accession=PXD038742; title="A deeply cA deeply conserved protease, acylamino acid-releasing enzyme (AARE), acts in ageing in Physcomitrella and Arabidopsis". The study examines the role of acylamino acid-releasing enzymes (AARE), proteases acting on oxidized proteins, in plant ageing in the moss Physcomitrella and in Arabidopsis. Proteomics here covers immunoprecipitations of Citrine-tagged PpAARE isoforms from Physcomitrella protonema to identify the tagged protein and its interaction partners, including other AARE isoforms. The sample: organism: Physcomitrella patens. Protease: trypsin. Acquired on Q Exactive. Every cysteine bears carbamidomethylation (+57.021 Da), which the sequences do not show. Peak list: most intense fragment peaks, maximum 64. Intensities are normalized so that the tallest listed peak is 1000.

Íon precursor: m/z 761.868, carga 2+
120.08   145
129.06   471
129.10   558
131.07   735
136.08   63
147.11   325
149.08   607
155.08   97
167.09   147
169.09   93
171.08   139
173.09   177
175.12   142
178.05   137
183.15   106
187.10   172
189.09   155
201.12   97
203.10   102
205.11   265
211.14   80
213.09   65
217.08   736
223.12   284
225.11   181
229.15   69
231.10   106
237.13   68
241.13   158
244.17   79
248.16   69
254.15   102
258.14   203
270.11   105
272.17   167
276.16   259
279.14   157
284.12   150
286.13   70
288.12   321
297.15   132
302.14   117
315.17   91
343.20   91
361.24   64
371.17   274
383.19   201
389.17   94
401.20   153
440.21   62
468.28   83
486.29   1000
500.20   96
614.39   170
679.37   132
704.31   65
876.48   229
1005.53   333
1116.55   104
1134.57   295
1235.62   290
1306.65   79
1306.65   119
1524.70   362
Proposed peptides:
1. TDATEEDFKPIEK	0.99
PTMs: none | Elemental formula: C66H103N15O26 | Monoisotopic mass: 1521.7199 Da | Matched intensity: 46% | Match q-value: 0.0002 | Protein: 30S ribosomal protein S20, chloroplastic (LOC112276867, A0A2K1IH53) | Precursor neutral mass: 1521.721 Da | Residues the ladder does not order: T1-D2, D7-F8, P10-I11
Annotation: 147.11 -> y1; 276.16 -> y2; 486.29 -> y4; 614.39 -> y5; 876.48 -> y7; 1005.53 -> y8; 1134.57 -> y9; 1235.62 -> y10; 1306.65 -> y11; 217.08 -> b2; 288.12 -> b3; 389.17 -> b4; 129.10 -> y1-H2O; 258.14 -> y2-H2O; 468.28 -> y4-H2O; 1116.55 -> y9-H2O; 270.11 -> b3-H2O; 500.20 -> b5-H2O; 189.09 -> a2; 284.12 -> int(ATE-H2O); 302.14 -> int(ATE); 120.08 -> immonium F